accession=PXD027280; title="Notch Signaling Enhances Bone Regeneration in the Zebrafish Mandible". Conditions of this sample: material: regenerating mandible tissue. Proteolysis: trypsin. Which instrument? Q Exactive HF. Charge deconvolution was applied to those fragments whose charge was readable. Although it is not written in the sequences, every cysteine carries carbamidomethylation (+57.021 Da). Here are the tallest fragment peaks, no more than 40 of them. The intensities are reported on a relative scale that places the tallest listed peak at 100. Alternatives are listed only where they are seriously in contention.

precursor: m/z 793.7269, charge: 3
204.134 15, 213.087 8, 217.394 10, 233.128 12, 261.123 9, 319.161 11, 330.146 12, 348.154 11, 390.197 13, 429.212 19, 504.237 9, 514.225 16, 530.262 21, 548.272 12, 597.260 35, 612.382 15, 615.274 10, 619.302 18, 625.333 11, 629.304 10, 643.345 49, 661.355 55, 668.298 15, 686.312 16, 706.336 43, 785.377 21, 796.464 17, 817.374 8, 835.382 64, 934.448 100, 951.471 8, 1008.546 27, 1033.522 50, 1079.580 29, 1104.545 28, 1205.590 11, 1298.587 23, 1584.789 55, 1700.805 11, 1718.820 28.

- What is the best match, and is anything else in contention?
  PYSVTLPGSSGQTAVVESTQADGK [99%]

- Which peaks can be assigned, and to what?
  {"y2": 204.134, "y3": 319.161, "y4": 390.197, "y6": 619.302, "y7": 706.336, "y8": 835.382, "y9": 934.448, "y10": 1033.522, "y11": 1104.545, "y12": 1205.590, "y18": 1718.820, "b2": 261.123, "b3": 348.154, "b5": 548.272, "b6": 661.355, "y8-H2O": 817.374, "y18-H2O": 1700.805, "b3-H2O": 330.146, "b4-H2O": 429.212, "b5-H2O": 530.262, "b6-H2O": 643.345, "a2": 233.128, "int PGSSGQ": 514.225}

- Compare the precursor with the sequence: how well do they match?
  The calculated m/z comes out at 793.7273, for an error of -0.5 ppm.

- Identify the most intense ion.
  m/z 934.448 is y9: the last 9 residues (VESTQADGK), charge 1+.